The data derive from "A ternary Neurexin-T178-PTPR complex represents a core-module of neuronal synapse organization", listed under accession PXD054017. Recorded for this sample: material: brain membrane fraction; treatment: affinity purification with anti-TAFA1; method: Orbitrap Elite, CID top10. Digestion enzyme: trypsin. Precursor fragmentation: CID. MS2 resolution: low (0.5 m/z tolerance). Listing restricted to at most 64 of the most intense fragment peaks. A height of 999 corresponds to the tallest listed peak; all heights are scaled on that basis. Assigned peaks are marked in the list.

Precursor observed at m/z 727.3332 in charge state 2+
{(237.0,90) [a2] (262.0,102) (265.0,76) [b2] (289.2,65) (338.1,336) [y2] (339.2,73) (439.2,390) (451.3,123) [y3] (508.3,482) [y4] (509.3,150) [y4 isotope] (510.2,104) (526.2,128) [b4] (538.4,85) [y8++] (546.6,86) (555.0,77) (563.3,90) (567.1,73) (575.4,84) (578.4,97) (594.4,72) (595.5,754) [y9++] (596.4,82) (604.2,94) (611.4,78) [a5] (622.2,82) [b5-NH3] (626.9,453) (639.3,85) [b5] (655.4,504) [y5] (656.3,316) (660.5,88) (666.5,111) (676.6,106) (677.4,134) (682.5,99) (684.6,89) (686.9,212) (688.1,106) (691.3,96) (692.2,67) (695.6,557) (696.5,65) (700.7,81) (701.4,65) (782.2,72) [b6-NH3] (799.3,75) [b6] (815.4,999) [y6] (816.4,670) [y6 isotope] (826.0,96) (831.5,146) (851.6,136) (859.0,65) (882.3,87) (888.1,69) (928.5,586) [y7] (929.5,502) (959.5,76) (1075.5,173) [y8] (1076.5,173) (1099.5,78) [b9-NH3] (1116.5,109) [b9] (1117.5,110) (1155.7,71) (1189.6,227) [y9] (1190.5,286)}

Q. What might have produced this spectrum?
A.
1. TYNM[Oxidation]LC[Carbamidomethyl]FGIYR 99%

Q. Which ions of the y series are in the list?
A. y2, y3, y4, y5, y6, y7, y8 and y9.

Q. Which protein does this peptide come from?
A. Calcium-activated potassium channel subunit alpha-1 (Kcnma1, Q08460, Mus musculus), residues 1102 to 1112 (other genes whose proteins hold it: 1).

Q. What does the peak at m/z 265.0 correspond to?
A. The peak at m/z 265.0 is the ion b2, which here means the first 2 residues (TY), charge 1+.